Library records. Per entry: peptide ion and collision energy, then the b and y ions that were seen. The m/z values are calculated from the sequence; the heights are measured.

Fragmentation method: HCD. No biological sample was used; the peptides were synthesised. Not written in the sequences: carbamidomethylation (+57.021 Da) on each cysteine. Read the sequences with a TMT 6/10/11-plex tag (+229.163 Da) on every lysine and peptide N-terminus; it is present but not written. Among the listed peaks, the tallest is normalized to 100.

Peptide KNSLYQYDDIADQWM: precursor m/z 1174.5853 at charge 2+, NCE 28
150.058	2	y1
336.138	9	y2
464.196	4	y3
579.223	1	y4
587.428	5	b1
650.260	2	y5
678.390	5	b7^2
701.471	3	b2
735.903	24	b8^2
763.344	3	y6
788.503	3	b3
793.417	56	b9^2
849.959	33	b10^2
878.371	1	y7
885.477	34	b11^2
901.587	8	b4
942.991	100	b12^2
1007.020	94	b13^2
1064.651	10	b5
1100.060	32	b14^2
1192.709	8	b6
1284.520	2	y10
1355.772	5	b7
1470.799	4	b8
1585.826	3	b9
1698.910	5	b10
1884.974	2	b12

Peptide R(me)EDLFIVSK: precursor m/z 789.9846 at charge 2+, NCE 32
376.276	30	y1
400.287	17	b1
463.308	44	y2
509.300	7	b6^2
529.330	7	b2
562.376	28	y3
644.357	100	b3
675.460	9	y4
757.441	25	b4
822.529	15	y5
904.509	8	b5
935.613	88	y6
1017.593	9	b6
1116.661	18	b7
1179.682	16	y8
1203.693	8	b8

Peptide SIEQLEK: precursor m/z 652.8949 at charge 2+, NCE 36
317.202	85	b1
376.276	100	y1
430.286	51	b2
505.318	64	y2
559.329	88	b3
618.402	55	y3
687.387	82	b4
746.461	53	y4
800.472	48	b5
875.504	62	y5
929.514	56	b6
988.588	39	y6

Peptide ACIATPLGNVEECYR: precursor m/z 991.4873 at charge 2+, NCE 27
175.119	32	y1
301.207	62	b1
338.182	7	y2
461.238	54	b2
498.213	24	y3
574.322	52	b3
627.255	25	y4
645.359	68	b4
746.407	100	b5
756.298	7	y5
855.367	3	y6
1013.565	3	b8
1026.431	8	y8
1226.677	3	b10
1236.568	33	y10
1337.615	8	y11
1355.719	5	b11
1408.653	9	y12

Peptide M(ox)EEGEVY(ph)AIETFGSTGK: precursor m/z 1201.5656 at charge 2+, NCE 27
376.276	62	y1
377.206	36	b1
433.297	43	y2
506.248	29	b2
534.345	24	y3
621.377	28	y4
635.291	84	b3
678.398	83	y5
692.312	13	b4
821.355	36	b5
825.467	31	y6
920.423	49	b6
926.514	100	y7
1055.557	79	y8
1163.453	26	b7
1168.641	30	y9
1234.490	24	b8
1239.678	28	y10
1347.574	32	b9
1476.617	32	b10
1482.708	36	y11
1581.776	36	y12
1767.840	37	y14

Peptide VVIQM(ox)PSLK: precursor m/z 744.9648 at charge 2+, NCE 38
329.239	100	b1
337.226	2	y4^2
376.276	45	y1
428.307	87	b2
489.360	14	y2
541.391	43	b3
576.392	5	y3
669.450	41	b4
673.445	66	y4
816.485	4	b5
820.480	3	y5
948.539	2	y6
1061.623	1	y7

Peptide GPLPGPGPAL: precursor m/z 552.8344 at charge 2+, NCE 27
132.102	2	y1
203.139	1	y2
287.192	1	b1
300.192	48	y3
357.213	4	y4
454.266	54	y5
497.328	100	b3
511.287	4	y6
594.381	3	b4
608.340	50	y7
651.403	87	b5
748.456	1	b6
805.477	95	b7
973.567	8	b9

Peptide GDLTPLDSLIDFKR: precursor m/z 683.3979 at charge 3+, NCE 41
175.119	54	y1
266.692	4	y2^2
287.192	15	b1
340.226	83	y3^2
397.740	7	y4^2
402.219	100	b2
454.282	5	y5^2
510.824	3	y6^2
515.303	48	b3
532.377	3	y2
554.340	59	y7^2
611.853	3	y8^2
616.350	98	b4
668.395	2	y9^2
679.445	23	y3
713.403	2	b5
716.922	19	y10^2
767.446	4	y11^2
794.472	10	y4
823.988	3	y12^2
826.487	6	b6
881.501	1	y13^2
907.556	7	y5
937.537	5	b13^2
941.514	22	b7
1020.640	3	y6
1028.546	8	b8
1107.672	9	y7
1141.630	3	b9
1222.699	5	y8
1335.783	2	y9
1369.741	3	b11
1432.836	12	y10
1533.884	1	y11